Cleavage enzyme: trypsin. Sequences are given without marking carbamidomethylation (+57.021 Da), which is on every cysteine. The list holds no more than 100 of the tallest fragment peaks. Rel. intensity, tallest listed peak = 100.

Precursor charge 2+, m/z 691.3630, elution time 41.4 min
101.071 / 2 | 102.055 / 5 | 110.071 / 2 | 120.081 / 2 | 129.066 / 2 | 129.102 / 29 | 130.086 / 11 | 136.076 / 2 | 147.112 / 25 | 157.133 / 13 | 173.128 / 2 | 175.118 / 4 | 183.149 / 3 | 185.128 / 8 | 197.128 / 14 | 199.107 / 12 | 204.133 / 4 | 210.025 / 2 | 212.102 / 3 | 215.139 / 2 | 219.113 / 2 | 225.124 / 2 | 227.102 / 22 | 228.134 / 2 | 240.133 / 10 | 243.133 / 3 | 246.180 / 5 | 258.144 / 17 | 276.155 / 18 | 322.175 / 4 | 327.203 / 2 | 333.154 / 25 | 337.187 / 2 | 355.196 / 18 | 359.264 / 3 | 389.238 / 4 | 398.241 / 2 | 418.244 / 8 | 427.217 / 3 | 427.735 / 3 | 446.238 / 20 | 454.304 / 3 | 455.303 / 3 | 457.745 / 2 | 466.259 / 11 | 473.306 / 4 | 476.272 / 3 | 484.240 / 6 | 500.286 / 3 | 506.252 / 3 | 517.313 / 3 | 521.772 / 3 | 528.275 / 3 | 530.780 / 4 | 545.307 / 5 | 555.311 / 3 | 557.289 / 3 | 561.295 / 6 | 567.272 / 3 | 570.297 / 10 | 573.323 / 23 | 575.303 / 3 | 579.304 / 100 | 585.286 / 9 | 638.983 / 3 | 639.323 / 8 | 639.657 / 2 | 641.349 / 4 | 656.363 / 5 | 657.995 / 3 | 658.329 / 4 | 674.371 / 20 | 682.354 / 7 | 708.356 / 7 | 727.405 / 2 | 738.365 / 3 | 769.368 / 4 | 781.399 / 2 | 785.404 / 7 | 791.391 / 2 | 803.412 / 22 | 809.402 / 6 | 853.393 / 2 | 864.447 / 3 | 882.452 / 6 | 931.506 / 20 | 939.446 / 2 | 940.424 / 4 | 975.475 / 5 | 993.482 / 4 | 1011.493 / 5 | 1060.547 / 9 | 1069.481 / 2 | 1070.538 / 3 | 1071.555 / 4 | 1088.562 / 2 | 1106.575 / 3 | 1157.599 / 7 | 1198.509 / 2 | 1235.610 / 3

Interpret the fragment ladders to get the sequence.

Neutral mass 1380.711 Da (precursor m/z 691.3630, 2+).

Starting from water plus a proton (19.018), the y series reads from the C-terminus:
y1 147.112: +128.094 = K
y2 276.155: +129.043 = E
y3 389.238: +113.083 = L/I
y4 476.272: +87.034 = S
y5 573.323: +97.051 = P
y6 674.371: +101.048 = T
y7 803.412: +129.041 = E
y8 931.506: +128.094 = K
y9 1060.547: +129.041 = E
y10 1157.599: +97.052 = P
MH+ exceeds the last y ion by 224.12, corresponding to a gap, left open

From a start of one proton (1.007), the b ions read from the N-terminal end:
b? 225.124: +224.117 = a gap, left open
b? 322.175: +97.051 = P
b? 579.304: +257.129 = a gap that fits A + W, or E + K, or R + T (order open)
b? 708.356: +129.052 = E
b? 809.402: +101.046 = T
b? 993.482: +184.080 = a gap that fits P + S (order open)
b? 1106.575: +113.093 = L/I
b? 1235.610: +129.035 = E
Final b -> MH+ less water: 128.10 = K

The steps fix [224.117]PEKETPSLEK, where a mass stands for residues that they leave open. Each L may be isoleucine.

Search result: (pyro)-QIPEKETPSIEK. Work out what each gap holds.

- (pyro)-QI: calculated 224.116, observed 224.117
Its calculated mass is 1380.714 Da, and the precursor gives 1380.711.

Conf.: 99%
Assigned peaks: 579.304 is b5+; 129.102 is y1-H2O+; 147.112 is y1+; 573.323 is y5+; 227.102 is PE internal; 803.412 is y7+; 674.371 is y6+; 931.506 is y8+; 276.155 is y2+; 355.196 is PEK internal; 258.144 is y2-H2O+; 197.128 is a2+; 199.107 is TP internal; 130.086 is y1-NH3+; 466.259 is y8++; 570.297 is y10-H2O++; 1060.547 is y9+; 585.286 is PEKET internal; 708.356 is b6+; 682.354 is p-H2O++; 1157.599 is y10+; 785.404 is y7-H2O+; 484.240 is PEKE internal; 561.295 is b5-H2O+; 809.402 is b7+; 975.475 is b9-H2O+; 102.055 is immonium E; 656.363 is y6-H2O+; 993.482 is b9+; 530.780 is y9++; 322.175 is b3+; 389.238 is y3+; 555.311 is y5-H2O+; 243.133 is IE internal; 476.272 is y4+; 1235.610 is b11+; 427.217 is PSIE internal; 521.772 is y9-H2O++; 1106.575 is b10+; 215.139 is IE-CO internal; 1088.562 is b10-H2O+; 781.399 is a7+; 101.071 is immonium Q; 791.391 is b7-H2O+; 337.187 is PEK-H2O internal; 225.124 is b2+; 457.745 is y8-NH3++